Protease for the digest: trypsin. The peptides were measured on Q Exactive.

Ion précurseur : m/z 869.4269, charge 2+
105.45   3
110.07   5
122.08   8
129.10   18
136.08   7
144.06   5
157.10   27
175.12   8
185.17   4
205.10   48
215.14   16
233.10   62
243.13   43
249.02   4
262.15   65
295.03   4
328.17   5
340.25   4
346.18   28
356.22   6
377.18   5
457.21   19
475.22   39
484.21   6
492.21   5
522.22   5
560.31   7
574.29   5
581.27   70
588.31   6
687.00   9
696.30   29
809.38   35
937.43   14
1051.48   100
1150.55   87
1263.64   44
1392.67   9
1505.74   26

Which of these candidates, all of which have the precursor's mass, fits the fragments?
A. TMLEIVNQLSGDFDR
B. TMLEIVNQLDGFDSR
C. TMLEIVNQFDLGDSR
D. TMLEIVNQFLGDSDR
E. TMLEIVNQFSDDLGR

Choice B, TMLEIVNQLDGFDSR. Matches among the b and y ions: 13 for A, 16 for B, 14 for C, 14 for D and 12 for E.

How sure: 0.99
Identified fragments: y1 at 175.12 | a2 at 205.10 | b2 at 233.10 | y2 at 262.15 | b3-18 at 328.17 | b3 at 346.18 | LEI internal at 356.22 | y3 at 377.18 | b4-18 at 457.21 | b4 at 475.22 | y5 at 581.27 | b5 at 588.31 | y6 at 696.30 | y7 at 809.38 | y8 at 937.43 | y9 at 1051.48 | y10 at 1150.55 | y11 at 1263.64 | y12 at 1392.67 | y13 at 1505.74